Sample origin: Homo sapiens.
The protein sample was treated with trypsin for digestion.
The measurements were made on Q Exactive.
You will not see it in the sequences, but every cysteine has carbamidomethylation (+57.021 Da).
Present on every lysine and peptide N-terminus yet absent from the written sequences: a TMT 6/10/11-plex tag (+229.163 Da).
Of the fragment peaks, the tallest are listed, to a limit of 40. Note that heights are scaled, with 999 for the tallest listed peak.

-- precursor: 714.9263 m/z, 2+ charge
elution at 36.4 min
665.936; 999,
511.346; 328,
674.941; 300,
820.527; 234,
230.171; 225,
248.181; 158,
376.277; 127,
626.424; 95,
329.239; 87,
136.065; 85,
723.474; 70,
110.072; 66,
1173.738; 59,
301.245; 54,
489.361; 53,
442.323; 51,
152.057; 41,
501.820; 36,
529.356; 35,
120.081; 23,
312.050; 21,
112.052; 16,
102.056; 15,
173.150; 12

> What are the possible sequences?
VLS[+79.9663]PPHIK
Est. probability: 99%
Alternative assignments: none

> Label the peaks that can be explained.
y1 376.277
y2 489.361
y3 626.424
y4 723.474
y5 820.527
b1 329.239
b2 442.323
y7-H3PO4++ 501.820
b3-H3PO4 511.346
a1 301.245
prec-H3PO4++ 665.936
imm H 110.072
cleaved tag 230.171

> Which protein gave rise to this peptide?
Ubiquitin-associated protein 1 (UBAP1, Q9NZ09), residues 144 to 151.

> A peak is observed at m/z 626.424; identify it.
The peak at m/z 626.424 is assigned to y3, which represents the last 3 residues (HIK), charge 1+.